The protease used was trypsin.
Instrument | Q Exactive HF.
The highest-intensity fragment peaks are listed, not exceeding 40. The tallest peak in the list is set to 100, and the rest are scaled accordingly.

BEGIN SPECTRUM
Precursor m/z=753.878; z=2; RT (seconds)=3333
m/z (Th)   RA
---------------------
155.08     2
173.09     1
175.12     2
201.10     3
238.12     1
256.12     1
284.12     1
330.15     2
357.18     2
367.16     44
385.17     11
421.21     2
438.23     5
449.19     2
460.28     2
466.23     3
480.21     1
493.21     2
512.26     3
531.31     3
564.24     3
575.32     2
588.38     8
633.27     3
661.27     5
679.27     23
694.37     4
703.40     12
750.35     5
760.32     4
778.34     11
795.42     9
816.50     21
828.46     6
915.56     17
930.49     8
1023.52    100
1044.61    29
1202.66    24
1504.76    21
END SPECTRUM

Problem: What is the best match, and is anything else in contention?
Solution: [Gln->pyro-Glu]-QTATVPMTYADVVK (0.99)

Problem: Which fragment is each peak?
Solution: y4 460.28, y5 531.31, y6 694.37, y7 795.42, y9 1023.52, y9(2+) 512.26, b3 284.12, b4 385.17, b4-18 367.16, b5-18 466.23, a3 256.12, a4 357.18, TA-18 internal 155.08, TA internal 173.09, PMT internal 330.15, PMTY internal 493.21, PMTYA internal 564.24, PMTYAD internal 679.27

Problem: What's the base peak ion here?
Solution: m/z 1023.52 is due to y9, that is, the last 9 residues (PMTYADVVK), charge 1+.